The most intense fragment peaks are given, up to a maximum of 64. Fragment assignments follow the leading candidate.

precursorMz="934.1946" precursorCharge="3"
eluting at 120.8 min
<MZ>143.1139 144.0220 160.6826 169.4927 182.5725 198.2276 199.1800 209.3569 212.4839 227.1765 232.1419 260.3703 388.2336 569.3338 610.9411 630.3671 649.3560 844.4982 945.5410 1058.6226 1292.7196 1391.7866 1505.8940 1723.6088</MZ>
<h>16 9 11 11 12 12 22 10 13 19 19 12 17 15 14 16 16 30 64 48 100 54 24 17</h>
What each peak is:
m/z 1292.7196: y11
m/z 945.5410: y8
m/z 1391.7866: y12
m/z 1058.6226: y9
m/z 844.4982: y7
m/z 199.1800: a2
m/z 227.1765: b2
m/z 232.1419: y2
m/z 388.2336: y4
m/z 630.3671: y5
Assignment: LLNTNVDGNIK(gg)IVYALTTIK(gg)GVGR [35%]

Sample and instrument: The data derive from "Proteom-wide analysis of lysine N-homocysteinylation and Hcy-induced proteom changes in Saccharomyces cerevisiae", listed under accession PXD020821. Digestion protease: trypsin. Note that the instrument was Q Exactive.